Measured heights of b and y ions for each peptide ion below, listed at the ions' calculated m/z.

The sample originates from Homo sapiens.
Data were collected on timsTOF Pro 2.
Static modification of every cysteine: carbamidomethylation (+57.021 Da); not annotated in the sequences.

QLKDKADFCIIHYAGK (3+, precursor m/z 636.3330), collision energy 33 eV
Peak: 481.250 / 100 [y8^2], Peak: 711.864 / 97 [y12^2], Peak: 485.272 / 79 [b4], Peak: 801.462 / 77 [y7], Peak: 438.235 / 71 [y4], Peak: 288.150 / 70 [y5^2], Peak: 688.378 / 68 [y6], Peak: 647.816 / 61 [y11^2], Peak: 554.784 / 48 [y9^2], Peak: 769.377 / 47 [y13^2]
Peak: 1108.561 / 47 [y9], Peak: 473.753 / 44 [b8^2], Peak: 575.294 / 41 [y5], Peak: 1106.530 / 41 [b9], Peak: 610.311 / 33 [b10^2], Peak: 344.692 / 31 [y6^2], Peak: 961.492 / 31 [y8], Peak: 553.769 / 29 [b9^2], Peak: 612.298 / 28 [y10^2], Peak: 1332.698 / 28 [b11]
Peak: 735.382 / 24 [b12^2], Peak: 833.424 / 24 [y14^2], Peak: 1537.747 / 14 [y13], Peak: 684.404 / 11 [b6]

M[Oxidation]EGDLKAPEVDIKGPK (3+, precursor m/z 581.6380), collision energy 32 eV
Peak: 301.187 / 100 [y3], Peak: 647.890 / 88 [y12^2], Peak: 761.350 / 78 [b7], Peak: 982.557 / 67 [y9], Peak: 429.282 / 62 [y4], Peak: 690.313 / 61 [b6], Peak: 429.705 / 56 [b8^2], Peak: 591.348 / 51 [y11^2], Peak: 657.393 / 46 [y6], Peak: 542.366 / 45 [y5]
Peak: 733.914 / 35 [y14^2], Peak: 756.461 / 33 [y7], Peak: 244.166 / 30 [y2], Peak: 491.782 / 30 [y9^2], Peak: 562.218 / 22 [b5], Peak: 1181.689 / 22 [y11], Peak: 885.504 / 21 [y8], Peak: 449.134 / 10 [b4], Peak: 1053.594 / 10 [y10]

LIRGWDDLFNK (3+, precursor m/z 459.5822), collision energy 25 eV
Peak: 632.328 / 100 [y10^2], Peak: 751.362 / 80 [y6], Peak: 261.158 / 77 [y4^2], Peak: 636.335 / 65 [y5], Peak: 575.786 / 39 [y9^2], Peak: 856.431 / 37 [b7], Peak: 994.463 / 33 [y8], Peak: 408.224 / 31 [y3], Peak: 626.377 / 16 [b5]

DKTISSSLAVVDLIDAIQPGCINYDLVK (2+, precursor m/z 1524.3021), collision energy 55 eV
Peak: 1178.587 / 100 [y10], Peak: 1490.767 / 41 [y13], Peak: 1557.837 / 39 [b15], Peak: 1419.730 / 30 [y12], Peak: 1216.642 / 16 [b12]

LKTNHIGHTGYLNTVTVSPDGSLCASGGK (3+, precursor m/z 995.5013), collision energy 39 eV
Peak: 925.500 / 100 [b17^2], Peak: 825.442 / 71 [b15^2], Peak: 1048.473 / 64 [y11], Peak: 1234.573 / 14 [y13], Peak: 1335.621 / 14 [y14]

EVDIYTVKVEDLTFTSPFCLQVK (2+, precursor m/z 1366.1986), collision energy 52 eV
Peak: 891.476 / 100 [y7], Peak: 647.354 / 50 [y5], Peak: 1555.782 / 42 [y13], Peak: 1047.572 / 21 [b9], Peak: 1440.755 / 19 [y12]

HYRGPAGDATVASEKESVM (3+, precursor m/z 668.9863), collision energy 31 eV
Peak: 563.275 / 100 [b11^2], Peak: 514.252 / 98 [b4], Peak: 513.741 / 77 [b10^2], Peak: 598.794 / 75 [b12^2], Peak: 370.185 / 54 [b7^2], Peak: 928.450 / 51 [b18^2], Peak: 1026.475 / 51 [b10], Peak: 463.217 / 50 [b9^2], Peak: 593.296 / 47 [y5], Peak: 809.371 / 47 [y7]
Peak: 697.827 / 39 [y14^2], Peak: 880.408 / 38 [y8], Peak: 934.446 / 36 [y18^2], Peak: 576.284 / 29 [y11^2], Peak: 706.831 / 29 [b14^2], Peak: 979.477 / 28 [y9], Peak: 835.400 / 26 [b16^2], Peak: 878.916 / 26 [b17^2], Peak: 682.342 / 25 [b6], Peak: 925.427 / 23 [b9]
Peak: 611.305 / 18 [b5], Peak: 1080.524 / 17 [y10], Peak: 427.699 / 16 [b8^2], Peak: 770.879 / 16 [b15^2], Peak: 854.390 / 16 [b8], Peak: 540.766 / 15 [y10^2], Peak: 722.339 / 15 [y6], Peak: 1196.581 / 14 [b12], Peak: 1412.655 / 8 [b14], Peak: 642.310 / 8 [b13^2]
Peak: 739.363 / 7 [b7], Peak: 1548.721 / 7 [y16]

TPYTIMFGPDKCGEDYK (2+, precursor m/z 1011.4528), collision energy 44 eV
Peak: 707.343 / 100 [b6], Peak: 771.298 / 76 [y6], Peak: 362.171 / 64 [b3], Peak: 310.176 / 60 [y2], Peak: 463.219 / 48 [b4], Peak: 1111.472 / 36 [y9], Peak: 1168.494 / 16 [y10], Peak: 1446.603 / 15 [y12], Peak: 576.303 / 13 [b5], Peak: 1315.562 / 13 [y11]

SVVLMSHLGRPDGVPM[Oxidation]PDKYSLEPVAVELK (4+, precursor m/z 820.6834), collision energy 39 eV
Peak: 286.176 / 100 [b3], Peak: 675.353 / 90 [b13^2], Peak: 540.803 / 65 [b10^2], Peak: 846.932 / 61 [b16^2], Peak: 1084.625 / 53 [y10], Peak: 399.260 / 50 [b4], Peak: 884.509 / 45 [y8], Peak: 1247.688 / 41 [y11], Peak: 867.476 / 30 [b8], Peak: 755.466 / 29 [y7]
Peak: 724.888 / 24 [b14^2], Peak: 378.237 / 22 [y7^2], Peak: 646.843 / 21 [b12^2], Peak: 1100.564 / 21 [y20^2], Peak: 997.593 / 20 [y9], Peak: 488.308 / 13 [y4], Peak: 1448.768 / 12 [b14], Peak: 1361.191 / 11 [b25^2], Peak: 1587.863 / 10 [y14]

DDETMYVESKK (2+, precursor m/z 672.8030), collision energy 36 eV
Peak: 753.414 / 100 [y6], Peak: 362.240 / 90 [y3], Peak: 590.351 / 69 [y5], Peak: 360.104 / 64 [b3], Peak: 461.151 / 48 [b4], Peak: 491.282 / 47 [y4], Peak: 985.502 / 39 [y8], Peak: 592.192 / 35 [b5], Peak: 884.455 / 33 [y7], Peak: 1229.572 / 30 [y10]
Peak: 1114.545 / 10 [y9], Peak: 275.208 / 9 [y2]